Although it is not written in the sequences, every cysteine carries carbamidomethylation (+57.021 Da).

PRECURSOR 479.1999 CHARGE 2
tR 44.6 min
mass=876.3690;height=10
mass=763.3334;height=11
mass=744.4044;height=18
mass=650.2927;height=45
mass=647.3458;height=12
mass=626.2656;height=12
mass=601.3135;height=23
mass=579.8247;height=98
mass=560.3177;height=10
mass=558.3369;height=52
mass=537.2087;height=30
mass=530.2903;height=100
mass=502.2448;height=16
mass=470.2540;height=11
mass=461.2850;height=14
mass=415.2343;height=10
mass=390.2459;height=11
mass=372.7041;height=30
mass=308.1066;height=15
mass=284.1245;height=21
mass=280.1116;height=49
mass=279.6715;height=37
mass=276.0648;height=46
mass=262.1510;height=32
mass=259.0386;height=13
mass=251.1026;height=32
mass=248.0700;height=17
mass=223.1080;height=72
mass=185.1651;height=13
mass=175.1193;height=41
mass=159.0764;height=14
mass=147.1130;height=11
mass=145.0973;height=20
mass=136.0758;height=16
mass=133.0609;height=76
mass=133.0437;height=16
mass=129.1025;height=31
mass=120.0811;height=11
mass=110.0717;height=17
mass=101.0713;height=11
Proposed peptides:
  CFICDSR (prob. 50%)
  CFLCDSR (prob. 50%)
Mass alone cannot separate the I and L versions.
Observed mass: 956.385 Da
Assigned peaks (best match): {"120.0811": "imm. F", "133.0437": "a1", "175.1193": "y1", "262.1510": "y2", "280.1116": "a2", "308.1066": "b2", "537.2087": "y4", "650.2927": "y5"}

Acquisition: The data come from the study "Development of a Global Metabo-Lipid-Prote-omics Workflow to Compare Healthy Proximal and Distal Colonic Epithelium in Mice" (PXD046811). Organism(s): Mus musculus. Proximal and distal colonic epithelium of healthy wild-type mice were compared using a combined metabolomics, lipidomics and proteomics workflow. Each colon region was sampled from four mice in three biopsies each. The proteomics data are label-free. The sample: genotype: wild type; health: healthy. Peptides were generated by digestion with trypsin. Note that the data were acquired on Q Exactive HF-X with HCD fragmentation.